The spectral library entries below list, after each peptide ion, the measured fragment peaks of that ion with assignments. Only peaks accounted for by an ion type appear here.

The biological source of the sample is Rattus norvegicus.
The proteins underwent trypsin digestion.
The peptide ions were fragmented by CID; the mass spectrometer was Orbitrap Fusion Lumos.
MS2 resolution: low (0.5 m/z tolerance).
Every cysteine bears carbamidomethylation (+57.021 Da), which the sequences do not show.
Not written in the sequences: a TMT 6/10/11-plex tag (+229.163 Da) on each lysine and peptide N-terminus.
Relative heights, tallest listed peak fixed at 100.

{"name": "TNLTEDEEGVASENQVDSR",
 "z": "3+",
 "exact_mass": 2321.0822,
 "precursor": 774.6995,
 "mz": [262.14, 377.21, 476.27, 494.27, 503.36, 543.89, 558.40, 581.24, 604.25, 609.90, 641.38, 650.26, 659.36, 685.85, 694.98, 718.26, 719.38, 738.48, 788.42, 793.88, 847.31, 903.44, 916.43, 924.02, 934.43, 935.50, 973.51, 987.42, 1005.42, 1006.44, 1022.13, 1031.15, 1032.52, 1074.53, 1161.56, 1218.58, 1219.65, 1317.64, 1388.71],
 "intensity": [10, 14, 14, 3, 5, 3, 6, 13, 6, 50, 4, 8, 100, 3, 70, 44, 6, 17, 12, 4, 24, 6, 6, 37, 57, 9, 62, 12, 49, 9, 4, 5, 6, 8, 19, 30, 5, 19, 7],
 "assignment": ["y2", "y3", "y4", "y9-H2O++", "y9++", "y10-H2O++", "b3", "y11++", "y5", "b9++", "b4-H2O", "b10-H2O++", "b4 or b10++", "b11-H2O++", "b11++", "y6", "y6 isotope", "b12++", "b5", "b13-H2O++", "y7", "b6", "y8-H2O", "b15++", "y8", "y8 isotope", "b16++", "y9-H2O or y18-H2O++", "y9", "y9 isotope", "b17-H2O++", "b17++", "b7", "b18++", "y11 or b8", "b9", "b9 isotope", "b10", "b11"]}
Certainty: 99%

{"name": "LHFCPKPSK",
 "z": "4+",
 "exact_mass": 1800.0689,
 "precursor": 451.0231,
 "mz": [280.80, 343.23, 376.26, 394.19, 414.74, 459.46, 463.32, 480.27, 481.29, 507.89, 560.30, 561.29, 588.03, 621.57, 627.36, 628.37, 787.36],
 "intensity": [8, 3, 3, 34, 86, 4, 2, 28, 7, 100, 34, 9, 18, 7, 8, 3, 2],
 "assignment": ["y3++", "b1", "y1", "b4++", "b6+++", "y4++", "y2", "b2", "b2 isotope", "y5++", "y3", "y3 isotope", "y6++", "b6++", "b3", "b3 isotope", "b4"]}
Certainty: 99%

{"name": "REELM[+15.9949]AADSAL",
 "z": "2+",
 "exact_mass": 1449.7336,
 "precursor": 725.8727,
 "mz": [581.29, 624.78, 660.41, 693.91, 716.87],
 "intensity": [29, 7, 12, 100, 11],
 "assignment": ["b8++", "b9++", "b10++", "y7", "parent-H2O++"]}
Certainty: 99%

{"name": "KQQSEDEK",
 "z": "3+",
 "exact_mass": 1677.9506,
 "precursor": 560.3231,
 "mz": [376.23, 466.02, 505.27, 530.54, 554.56, 587.92, 620.17, 652.21, 749.41, 836.39],
 "intensity": [38, 18, 54, 37, 100, 100, 10, 46, 9, 15],
 "assignment": ["y1", "b4++", "y2", "b5++", "parent-H2O+++", "b6++", "y3", "b7++", "y4", "y5"]}
Certainty: 99%